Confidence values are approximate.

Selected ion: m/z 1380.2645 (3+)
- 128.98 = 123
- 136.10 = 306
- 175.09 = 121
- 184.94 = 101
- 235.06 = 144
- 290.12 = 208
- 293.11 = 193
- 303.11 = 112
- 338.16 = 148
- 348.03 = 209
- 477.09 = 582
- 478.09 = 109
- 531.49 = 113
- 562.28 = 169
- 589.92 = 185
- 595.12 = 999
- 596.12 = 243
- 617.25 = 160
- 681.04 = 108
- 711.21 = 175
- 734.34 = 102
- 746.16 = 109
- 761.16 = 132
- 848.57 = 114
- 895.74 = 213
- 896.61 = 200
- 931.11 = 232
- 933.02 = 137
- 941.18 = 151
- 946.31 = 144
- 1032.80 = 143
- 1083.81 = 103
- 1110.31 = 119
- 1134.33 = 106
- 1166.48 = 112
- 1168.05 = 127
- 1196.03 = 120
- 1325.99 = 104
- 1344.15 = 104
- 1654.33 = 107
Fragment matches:
ion	m/z
Imm-Y	136.10
y1	175.09
b2	184.94
y2	290.12
b3	348.03
b4	477.09
b4 iso1	478.09
y5	595.12
y5 iso1	596.12
y16 2+	895.74
b8	946.31
y9	1134.33
Best hit: LAYEIIDQYFTDEGEQTNM(+15.99)APTSDGAQYNFDPHADR
Conf.: good, 90%
Other contenders: -
Modifications: oxidation on M19
Elemental formula: C179H256N46O66S
Theoretical neutral mass: 4137.7810 Da
Precursor mass error: -2.3 ppm
Protein: Importin subunit alpha (Kap-alpha3, Q9V455)
Position in protein: 471-506
Taxon: Drosophila melanogaster

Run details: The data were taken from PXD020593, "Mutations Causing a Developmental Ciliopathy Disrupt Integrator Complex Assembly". Species in the dataset: Drosophila melanogaster and Homo sapiens. Sample details: strain: S2. Protein digestion was performed with trypsin. The mass spectrometer used for acquisition was Orbitrap Fusion. The fragment scans are low resolution (about ±0.5 m/z).